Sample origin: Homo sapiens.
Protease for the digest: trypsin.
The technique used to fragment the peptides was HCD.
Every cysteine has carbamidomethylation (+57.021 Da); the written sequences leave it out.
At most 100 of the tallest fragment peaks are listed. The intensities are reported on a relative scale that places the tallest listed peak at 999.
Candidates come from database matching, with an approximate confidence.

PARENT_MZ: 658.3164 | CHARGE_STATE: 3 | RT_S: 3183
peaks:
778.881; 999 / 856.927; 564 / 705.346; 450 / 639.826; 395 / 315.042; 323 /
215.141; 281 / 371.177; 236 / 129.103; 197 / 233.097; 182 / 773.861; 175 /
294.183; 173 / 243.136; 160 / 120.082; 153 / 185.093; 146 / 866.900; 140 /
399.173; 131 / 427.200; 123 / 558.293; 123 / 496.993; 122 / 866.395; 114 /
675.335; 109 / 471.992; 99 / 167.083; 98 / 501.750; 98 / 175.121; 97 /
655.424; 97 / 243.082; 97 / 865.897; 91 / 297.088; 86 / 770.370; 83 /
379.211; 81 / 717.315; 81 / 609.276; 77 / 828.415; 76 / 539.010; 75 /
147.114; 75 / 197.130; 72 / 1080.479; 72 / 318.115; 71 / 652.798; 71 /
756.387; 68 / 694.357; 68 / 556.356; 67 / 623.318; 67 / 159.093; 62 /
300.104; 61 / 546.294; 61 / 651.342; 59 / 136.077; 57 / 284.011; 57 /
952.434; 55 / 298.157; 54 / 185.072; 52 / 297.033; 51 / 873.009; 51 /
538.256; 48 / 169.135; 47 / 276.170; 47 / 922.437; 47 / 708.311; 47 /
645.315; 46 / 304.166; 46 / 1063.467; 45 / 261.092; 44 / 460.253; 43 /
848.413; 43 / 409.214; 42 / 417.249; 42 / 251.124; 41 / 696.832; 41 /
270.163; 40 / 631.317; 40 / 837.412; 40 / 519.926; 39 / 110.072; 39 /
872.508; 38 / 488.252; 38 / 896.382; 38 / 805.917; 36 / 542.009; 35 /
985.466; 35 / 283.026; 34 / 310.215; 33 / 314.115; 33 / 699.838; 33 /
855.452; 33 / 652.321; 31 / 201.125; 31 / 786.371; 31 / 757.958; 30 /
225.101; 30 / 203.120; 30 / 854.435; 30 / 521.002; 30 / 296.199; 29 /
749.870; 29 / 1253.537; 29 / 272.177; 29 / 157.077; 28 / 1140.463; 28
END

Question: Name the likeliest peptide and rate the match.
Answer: EMGVFMYISNRHEFGR - firm, 99%

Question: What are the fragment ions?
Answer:
110.072 H immonium
120.082 F immonium
136.077 Y immonium
175.121 y1
201.125 int. IS
233.097 a2
243.082 b2-H2O
261.092 b2
300.104 b3-H2O
304.166 int. GVF
318.115 b3
379.211 y3
399.173 b4-H2O
501.750 y8²⁺
558.293 y9²⁺
631.317 y10-NH3²⁺
639.826 y10²⁺
645.315 y5
696.832 y11-NH3²⁺
705.346 y11²⁺
770.370 y12-NH3²⁺
778.881 y12²⁺
828.415 y13²⁺
848.413 y14-NH3²⁺
856.927 y14²⁺
985.466 y8-NH3

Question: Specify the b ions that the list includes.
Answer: b2 and b3.

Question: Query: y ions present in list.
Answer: y1, y3, y5, y8, y9, y10, y11, y12, y13 and y14.